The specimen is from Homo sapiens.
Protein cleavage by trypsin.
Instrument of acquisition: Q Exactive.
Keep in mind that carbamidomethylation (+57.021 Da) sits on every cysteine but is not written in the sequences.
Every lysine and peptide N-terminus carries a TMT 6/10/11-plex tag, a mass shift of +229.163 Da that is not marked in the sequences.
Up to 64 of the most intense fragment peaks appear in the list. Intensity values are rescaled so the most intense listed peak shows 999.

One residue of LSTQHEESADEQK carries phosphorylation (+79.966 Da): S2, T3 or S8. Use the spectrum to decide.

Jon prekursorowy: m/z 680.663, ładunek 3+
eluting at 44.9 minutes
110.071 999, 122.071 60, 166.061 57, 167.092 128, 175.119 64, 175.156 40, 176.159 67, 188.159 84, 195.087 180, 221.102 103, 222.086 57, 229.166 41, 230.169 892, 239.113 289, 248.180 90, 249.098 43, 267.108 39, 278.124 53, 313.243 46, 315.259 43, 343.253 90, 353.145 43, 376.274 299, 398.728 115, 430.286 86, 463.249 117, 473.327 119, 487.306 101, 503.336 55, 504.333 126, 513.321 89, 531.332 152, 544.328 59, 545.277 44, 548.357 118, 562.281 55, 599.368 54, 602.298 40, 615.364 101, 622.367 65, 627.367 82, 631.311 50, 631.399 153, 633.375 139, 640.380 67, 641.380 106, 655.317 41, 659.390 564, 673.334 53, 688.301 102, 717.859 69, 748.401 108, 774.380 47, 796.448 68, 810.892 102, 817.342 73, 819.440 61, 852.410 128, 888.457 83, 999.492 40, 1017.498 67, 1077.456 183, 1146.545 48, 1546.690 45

b6²⁺ at 463.249, b3 at 531.332 and b4 at 659.390 can be explained by S8 but not by T3. Agreement with b6²⁺ at 463.249, b3 at 531.332 and b4 at 659.390 is found for S8 but not for S2. The peptide is LSTQHEES(+79.97)ADEQK, with the modification on S8.

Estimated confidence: 99%
Marked peaks:
  110.071 imm(H)
  230.169 cleaved tag
  239.113 internal HE-CO
  249.098 internal HE-H2O
  267.108 internal HE
  315.259 a1
  343.253 b1
  376.274 y1
  398.728 b5²⁺
  430.286 b2
  463.249 b6²⁺
  487.306 y2-NH3
  503.336 a3
  504.333 y2
  513.321 b3-H2O
  531.332 b3
  562.281 b8-H3PO4²⁺
  615.364 y3-H2O
  631.399 a4
  633.375 y3
  641.380 b4-H2O
  655.317 b10-H3PO4²⁺
  659.390 b4
  748.401 y4
  796.448 b5
  819.440 y5
  888.457 y6-H3PO4
  1017.498 y7-H3PO4
  1146.545 y8-H3PO4